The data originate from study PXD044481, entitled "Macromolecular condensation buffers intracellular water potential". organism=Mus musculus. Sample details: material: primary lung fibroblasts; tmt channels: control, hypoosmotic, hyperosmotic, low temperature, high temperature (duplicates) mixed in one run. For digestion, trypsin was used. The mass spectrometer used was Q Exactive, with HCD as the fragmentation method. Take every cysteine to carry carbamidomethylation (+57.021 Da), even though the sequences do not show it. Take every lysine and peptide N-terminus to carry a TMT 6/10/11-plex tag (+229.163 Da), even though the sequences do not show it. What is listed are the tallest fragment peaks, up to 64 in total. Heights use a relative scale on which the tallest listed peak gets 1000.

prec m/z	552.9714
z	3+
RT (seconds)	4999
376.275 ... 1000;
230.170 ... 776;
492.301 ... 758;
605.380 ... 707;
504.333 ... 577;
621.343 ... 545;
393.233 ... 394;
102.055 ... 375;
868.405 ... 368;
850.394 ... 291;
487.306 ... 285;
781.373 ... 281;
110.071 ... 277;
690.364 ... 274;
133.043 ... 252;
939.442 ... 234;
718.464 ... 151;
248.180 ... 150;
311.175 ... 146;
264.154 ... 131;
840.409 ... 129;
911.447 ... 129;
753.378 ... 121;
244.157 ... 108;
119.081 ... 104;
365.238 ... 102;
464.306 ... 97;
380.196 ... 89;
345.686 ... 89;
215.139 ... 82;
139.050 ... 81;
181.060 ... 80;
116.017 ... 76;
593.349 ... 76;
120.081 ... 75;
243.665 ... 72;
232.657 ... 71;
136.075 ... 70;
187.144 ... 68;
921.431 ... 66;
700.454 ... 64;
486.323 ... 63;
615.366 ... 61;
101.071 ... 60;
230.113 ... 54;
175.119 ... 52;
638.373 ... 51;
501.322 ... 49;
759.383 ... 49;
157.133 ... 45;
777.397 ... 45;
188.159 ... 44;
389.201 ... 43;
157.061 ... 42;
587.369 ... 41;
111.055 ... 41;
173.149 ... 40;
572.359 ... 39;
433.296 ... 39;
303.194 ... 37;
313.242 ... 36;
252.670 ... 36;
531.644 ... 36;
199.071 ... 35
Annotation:
376.275 → y1
230.170 → tag ion
492.301 → b2
605.380 → y3
504.333 → y2
621.343 → b3
393.233 → b1
102.055 → immonium E
868.405 → b5
850.394 → b5-H2O
487.306 → y2-NH3
781.373 → b4
133.043 → immonium C(cam)
939.442 → b6
718.464 → y4
840.409 → a5
911.447 → a6
753.378 → a4
244.157 → y2-NH3²⁺
365.238 → a1
464.306 → a2
215.139 → int(LT)
593.349 → a3
136.075 → immonium Y
187.144 → int(LT-CO)
921.431 → b6-H2O
700.454 → y4-H2O
486.323 → y2-H2O
101.071 → immonium Q
230.113 → int(TQ)
587.369 → y3-H2O
303.194 → y3²⁺
252.670 → y2²⁺
Ranking: {"YVECSALTQK": "confident, 99%"}
Chemical formula: C67[13C]8H123N15[15N]2O22S
Mass error: -2.1 ppm
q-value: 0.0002